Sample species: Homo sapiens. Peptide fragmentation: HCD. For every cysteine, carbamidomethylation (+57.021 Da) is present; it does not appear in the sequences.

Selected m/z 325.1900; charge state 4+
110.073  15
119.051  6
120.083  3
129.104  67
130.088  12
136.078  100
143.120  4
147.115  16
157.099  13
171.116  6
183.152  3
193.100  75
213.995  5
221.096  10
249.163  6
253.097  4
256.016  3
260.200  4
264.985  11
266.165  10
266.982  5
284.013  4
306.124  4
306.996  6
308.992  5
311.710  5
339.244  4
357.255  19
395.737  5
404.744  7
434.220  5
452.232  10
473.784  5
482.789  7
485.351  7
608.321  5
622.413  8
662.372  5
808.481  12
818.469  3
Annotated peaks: 110.073 [immonium H] | 129.104 [y1-H2O] | 130.088 [y1-NH3] | 136.078 [immonium Y] | 143.120 [int(LG-CO)] | 147.115 [y1] | 157.099 [int(GV)] | 171.116 [int(LG)] | 193.100 [a2] | 221.096 [b2] | 253.097 [int(DH)] | 260.200 [y2] | 266.165 [int(HK)] | 311.710 [y5 2+] | 339.244 [y3-H2O] | 357.255 [y3] | 395.737 [y7-H2O 2+] | 404.744 [y7 2+] | 452.232 [int(ADHK)] | 473.784 [y9-H2O 2+] | 482.789 [y9 2+] | 485.351 [y4] | 622.413 [y5] | 808.481 [y7]
ID: GYLGVADHKPLK, 0.99
Modifications: none; Error: +9.1 ppm; Backbone bonds with an ion: 8 of 11; From protein: Alpha-N-acetylgalactosaminide alpha-2,6-sialyltransferase 5 (ST6GALNAC5, Q9BVH7); Protein positions: 79-90; Neutral mass: 1296.731 Da; Order not shown by the fragments: G1-Y2, G4-V5, A6-D7